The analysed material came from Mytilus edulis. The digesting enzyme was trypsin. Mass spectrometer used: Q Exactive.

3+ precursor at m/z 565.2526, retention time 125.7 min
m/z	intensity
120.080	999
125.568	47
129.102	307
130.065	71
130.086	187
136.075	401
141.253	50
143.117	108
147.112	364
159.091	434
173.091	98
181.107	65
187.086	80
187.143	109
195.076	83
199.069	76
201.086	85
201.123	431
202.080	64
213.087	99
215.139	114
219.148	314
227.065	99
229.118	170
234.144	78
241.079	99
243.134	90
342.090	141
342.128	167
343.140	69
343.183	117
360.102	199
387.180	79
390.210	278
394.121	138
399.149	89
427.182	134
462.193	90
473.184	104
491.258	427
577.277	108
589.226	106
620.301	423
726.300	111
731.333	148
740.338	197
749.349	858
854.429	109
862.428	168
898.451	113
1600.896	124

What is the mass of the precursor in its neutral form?
1692.736 Da, calculated as (m/z − 1.00728) × 3.

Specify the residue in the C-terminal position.
That is lysine (K).

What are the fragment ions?
y1 +K = 147.112, y3 +GW = 390.210, y4 +T = 491.258, y5 +E = 620.301, y6 +E = 749.349, y7 +L = 862.428, b3 +EDD = 360.102, b4 +L = 473.184, y1-H2O = 129.102, y1-NH3 = 130.086, y6-H2O = 731.333, b2-H2O = 227.065, b3-H2O = 342.090, immonium W = 159.091

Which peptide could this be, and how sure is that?
EDDLEETLEETGWK
Posterior probability: 99%